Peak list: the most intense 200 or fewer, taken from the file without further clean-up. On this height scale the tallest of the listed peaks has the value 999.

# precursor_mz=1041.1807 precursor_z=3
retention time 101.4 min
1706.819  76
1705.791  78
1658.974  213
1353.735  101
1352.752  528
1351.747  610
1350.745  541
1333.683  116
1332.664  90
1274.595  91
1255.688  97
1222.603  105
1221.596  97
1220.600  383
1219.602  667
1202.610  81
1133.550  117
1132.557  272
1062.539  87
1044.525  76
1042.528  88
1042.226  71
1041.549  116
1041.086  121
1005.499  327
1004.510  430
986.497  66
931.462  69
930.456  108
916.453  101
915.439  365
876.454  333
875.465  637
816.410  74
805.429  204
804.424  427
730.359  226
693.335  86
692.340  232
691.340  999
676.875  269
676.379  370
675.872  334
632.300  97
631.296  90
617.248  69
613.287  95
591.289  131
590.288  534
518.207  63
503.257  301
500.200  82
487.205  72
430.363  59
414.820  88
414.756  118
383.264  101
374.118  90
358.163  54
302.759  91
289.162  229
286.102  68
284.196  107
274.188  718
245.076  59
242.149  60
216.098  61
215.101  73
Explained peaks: 274.188 is y(2) +VR; 503.257 is y(4) +ND; 590.288 is y(5) +S; 691.340 is y(6) +T; 804.424 is y(7) +L; 875.465 is y(8) +A; 1004.510 is y(9) +E; 1132.557 is y(10) +Q; 1219.602 is y(11) +S; 1332.664 is y(12) +I; 1705.791 is y(15) +DEE; 215.101 is b(2) +DV; 518.207 is b(5) +SSE; 631.296 is b(6) +L; 730.359 is b(7) +V; 915.439 is b(9) +NA; 986.497 is y(9)-H2O; 500.200 is b(5)-H2O; 613.287 is b(6)-H2O; 216.098 is internal SQ; 242.149 is internal LQ; 245.076 is internal DE; 358.163 is internal LDE; 374.118 is internal DEE; 487.205 is internal LDEE; 591.289 is y(5) M+1; 692.340 is y(6) M+1; 805.429 is y(7) M+1; 1220.600 is y(11) M+1; 1221.596 is y(11) M+2; 1222.603 is y(11) M+3
Peptide call: DVSSELVNAFLQLDEEISQEALTSNDVR [confident]
Modifications: none
Calculated monoisotopic mass: 3120.5099 Da
Protein's organism: Drosophila melanogaster
Precursor neutral mass: 3120.520 Da

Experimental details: Sample organism: Drosophila melanogaster. Recorded for this sample: material: flight muscle. The digesting enzyme was trypsin. Spectra from Q Exactive HF, fragmentation method HCD.